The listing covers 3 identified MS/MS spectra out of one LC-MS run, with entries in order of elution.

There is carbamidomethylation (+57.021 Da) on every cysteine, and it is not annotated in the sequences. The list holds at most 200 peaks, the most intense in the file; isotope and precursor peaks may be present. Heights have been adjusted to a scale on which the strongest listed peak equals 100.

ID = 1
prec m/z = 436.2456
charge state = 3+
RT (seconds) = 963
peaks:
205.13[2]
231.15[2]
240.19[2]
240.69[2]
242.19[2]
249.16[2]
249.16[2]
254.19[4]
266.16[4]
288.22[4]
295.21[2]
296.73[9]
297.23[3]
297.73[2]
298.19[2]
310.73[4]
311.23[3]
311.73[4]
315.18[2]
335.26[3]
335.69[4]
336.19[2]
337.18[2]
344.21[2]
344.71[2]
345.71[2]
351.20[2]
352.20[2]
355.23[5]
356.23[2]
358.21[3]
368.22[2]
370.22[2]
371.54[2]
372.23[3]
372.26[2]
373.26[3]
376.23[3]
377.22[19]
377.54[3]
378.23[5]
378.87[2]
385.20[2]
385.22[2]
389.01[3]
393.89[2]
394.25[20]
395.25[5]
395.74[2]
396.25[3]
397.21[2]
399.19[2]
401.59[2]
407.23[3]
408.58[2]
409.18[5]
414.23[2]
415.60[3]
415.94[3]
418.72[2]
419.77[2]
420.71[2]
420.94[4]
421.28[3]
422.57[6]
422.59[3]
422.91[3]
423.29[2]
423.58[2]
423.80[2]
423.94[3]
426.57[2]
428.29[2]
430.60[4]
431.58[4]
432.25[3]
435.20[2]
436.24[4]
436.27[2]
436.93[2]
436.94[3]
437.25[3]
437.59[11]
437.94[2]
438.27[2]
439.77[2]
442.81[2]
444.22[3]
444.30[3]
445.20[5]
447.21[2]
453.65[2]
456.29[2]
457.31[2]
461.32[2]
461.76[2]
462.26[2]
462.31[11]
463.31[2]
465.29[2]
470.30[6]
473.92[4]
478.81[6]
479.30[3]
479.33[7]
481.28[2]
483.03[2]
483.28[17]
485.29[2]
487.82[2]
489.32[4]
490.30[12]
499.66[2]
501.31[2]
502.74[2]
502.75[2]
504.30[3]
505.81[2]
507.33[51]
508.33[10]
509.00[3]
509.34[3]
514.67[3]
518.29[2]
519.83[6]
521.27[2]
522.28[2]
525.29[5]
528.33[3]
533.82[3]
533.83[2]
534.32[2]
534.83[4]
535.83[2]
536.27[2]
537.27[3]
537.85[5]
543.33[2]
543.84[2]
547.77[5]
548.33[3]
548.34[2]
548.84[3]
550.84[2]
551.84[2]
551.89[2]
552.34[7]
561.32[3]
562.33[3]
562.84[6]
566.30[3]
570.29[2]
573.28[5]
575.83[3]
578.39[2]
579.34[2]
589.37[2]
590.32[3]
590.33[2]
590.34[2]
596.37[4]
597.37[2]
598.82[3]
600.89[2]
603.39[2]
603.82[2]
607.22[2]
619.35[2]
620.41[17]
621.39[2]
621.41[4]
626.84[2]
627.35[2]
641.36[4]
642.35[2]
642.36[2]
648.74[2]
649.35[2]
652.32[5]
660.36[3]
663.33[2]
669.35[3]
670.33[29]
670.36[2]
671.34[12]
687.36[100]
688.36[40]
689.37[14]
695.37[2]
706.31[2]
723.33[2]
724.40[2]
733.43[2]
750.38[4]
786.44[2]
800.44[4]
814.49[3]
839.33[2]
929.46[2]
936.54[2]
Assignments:
b2 266.16
b3-NH3 377.22
b3 394.25
b3 13C 395.25
y3 462.31
y3 13C 463.31
b4-NH3 490.30
b4 507.33
b4 13C 508.33
y4 590.32
b5 620.41
b5 13C 621.39
y5-NH3 670.33
y5 687.36
y5 13C 688.36
y6 800.44
Putative IDs: {"KHQILPKEQW": "firm, 99%"}

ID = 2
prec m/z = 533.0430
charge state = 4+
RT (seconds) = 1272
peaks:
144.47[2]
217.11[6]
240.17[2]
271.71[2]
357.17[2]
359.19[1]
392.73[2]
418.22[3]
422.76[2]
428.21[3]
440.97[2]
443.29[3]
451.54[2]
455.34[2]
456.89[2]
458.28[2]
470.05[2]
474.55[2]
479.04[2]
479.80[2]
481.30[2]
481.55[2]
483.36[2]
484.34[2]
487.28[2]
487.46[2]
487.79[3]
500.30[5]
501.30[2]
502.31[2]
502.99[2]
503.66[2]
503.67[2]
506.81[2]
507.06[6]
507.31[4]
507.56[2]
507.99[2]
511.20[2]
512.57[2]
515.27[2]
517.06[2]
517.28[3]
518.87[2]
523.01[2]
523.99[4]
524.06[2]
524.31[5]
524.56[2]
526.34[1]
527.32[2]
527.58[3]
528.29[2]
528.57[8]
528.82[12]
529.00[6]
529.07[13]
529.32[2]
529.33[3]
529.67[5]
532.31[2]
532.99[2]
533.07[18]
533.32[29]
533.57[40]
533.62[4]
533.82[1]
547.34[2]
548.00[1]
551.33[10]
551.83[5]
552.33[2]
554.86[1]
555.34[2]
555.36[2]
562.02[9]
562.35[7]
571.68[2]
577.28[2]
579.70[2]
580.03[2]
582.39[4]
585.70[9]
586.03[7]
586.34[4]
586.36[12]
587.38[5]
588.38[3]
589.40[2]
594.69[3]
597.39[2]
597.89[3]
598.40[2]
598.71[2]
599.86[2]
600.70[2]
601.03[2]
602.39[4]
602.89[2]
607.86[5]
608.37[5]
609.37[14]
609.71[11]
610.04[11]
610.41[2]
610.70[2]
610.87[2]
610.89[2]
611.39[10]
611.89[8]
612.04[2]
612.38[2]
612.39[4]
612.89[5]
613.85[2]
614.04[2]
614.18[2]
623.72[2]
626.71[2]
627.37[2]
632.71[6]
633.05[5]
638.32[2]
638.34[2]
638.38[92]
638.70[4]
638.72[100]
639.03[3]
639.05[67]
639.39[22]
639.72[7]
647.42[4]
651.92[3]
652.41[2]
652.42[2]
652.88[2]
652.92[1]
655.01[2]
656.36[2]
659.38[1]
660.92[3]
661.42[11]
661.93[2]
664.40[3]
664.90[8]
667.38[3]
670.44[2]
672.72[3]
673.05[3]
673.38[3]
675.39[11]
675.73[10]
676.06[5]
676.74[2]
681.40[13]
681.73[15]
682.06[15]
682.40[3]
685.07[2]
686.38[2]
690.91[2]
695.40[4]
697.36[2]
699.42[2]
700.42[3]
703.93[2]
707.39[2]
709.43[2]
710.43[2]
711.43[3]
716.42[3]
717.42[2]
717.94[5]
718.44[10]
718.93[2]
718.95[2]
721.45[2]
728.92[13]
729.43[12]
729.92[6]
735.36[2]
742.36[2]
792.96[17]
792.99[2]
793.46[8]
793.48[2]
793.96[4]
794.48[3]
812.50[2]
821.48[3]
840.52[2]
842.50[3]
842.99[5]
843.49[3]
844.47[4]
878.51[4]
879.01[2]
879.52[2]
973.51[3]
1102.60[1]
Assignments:
b2 217.11
parent-H2O(4+) 528.82
y9(2+) 551.33
y14(3+) 562.02
y15(3+) 585.70
y16(3+) 609.37
y17(3+) 638.72
b7 673.38
y18(3+) 681.73
y6 716.42
y12(2+) 728.92
y13(2+) 792.96
y7 844.47
y8 973.51
Putative IDs: {"SESAAVKEILKEQENRKGL": "firm, 99%"}

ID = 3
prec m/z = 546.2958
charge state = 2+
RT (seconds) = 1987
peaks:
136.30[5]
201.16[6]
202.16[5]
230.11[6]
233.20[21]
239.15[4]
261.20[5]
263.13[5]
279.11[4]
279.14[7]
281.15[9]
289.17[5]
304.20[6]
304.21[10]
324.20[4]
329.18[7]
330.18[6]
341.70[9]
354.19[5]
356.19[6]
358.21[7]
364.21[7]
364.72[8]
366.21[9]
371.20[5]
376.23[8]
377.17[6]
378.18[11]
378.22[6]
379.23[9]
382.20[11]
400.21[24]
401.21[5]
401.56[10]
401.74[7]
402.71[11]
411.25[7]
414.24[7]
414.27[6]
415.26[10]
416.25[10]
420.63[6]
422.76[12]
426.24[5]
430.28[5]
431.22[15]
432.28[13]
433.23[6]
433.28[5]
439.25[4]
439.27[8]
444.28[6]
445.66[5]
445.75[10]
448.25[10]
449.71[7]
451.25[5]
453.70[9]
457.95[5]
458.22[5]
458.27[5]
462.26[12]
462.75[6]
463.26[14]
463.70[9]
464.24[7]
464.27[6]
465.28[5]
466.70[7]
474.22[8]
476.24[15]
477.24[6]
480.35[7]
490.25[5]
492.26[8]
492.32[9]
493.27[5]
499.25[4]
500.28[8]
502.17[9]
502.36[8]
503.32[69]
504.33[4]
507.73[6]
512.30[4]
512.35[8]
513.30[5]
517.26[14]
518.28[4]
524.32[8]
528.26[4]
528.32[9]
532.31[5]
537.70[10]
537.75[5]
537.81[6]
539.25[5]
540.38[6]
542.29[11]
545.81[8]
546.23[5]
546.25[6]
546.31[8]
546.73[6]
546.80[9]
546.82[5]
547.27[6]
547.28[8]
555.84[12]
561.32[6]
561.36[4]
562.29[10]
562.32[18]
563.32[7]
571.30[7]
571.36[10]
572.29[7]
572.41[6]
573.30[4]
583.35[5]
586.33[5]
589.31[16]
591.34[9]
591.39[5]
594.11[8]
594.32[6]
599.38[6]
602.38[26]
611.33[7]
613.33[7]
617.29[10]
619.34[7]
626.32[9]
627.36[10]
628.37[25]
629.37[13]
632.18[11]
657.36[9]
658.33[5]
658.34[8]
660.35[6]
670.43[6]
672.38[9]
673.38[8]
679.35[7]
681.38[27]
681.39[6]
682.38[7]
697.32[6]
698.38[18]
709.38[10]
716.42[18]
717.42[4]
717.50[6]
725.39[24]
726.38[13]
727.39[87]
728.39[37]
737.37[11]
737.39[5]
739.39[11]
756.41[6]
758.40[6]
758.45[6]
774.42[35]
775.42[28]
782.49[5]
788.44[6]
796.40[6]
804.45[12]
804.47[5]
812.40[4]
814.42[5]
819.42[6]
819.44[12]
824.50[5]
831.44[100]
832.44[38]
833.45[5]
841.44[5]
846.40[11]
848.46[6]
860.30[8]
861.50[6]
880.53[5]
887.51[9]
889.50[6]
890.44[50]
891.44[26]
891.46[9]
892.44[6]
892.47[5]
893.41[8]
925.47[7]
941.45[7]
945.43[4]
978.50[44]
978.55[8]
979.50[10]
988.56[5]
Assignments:
a2 233.20
b2 261.20
y2 304.21
b3-H2O 358.21
b3 376.23
y3-NH3 415.26
y7(2+) 416.25
y3 432.28
b4 490.25
y4 503.32
y4 13C 504.33
b5-H2O 571.30
b5 589.31
y5 602.38
b6 660.35
y6 716.42
y6 13C 717.42
b7 788.44
y7 831.44
y7 13C 832.44
b8 887.51
y8 978.50
Putative IDs: {"IFDNVAKVW": "firm, 99%"}

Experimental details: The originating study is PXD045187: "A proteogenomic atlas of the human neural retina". Origin (species): Homo sapiens. Recorded for this sample: material: neural retina; clinical group: healthy (no visual impairment). The protease here was chymotrypsin. The measurements were made on timsTOF Pro 2. MS2 resolution: low (0.5 m/z tolerance).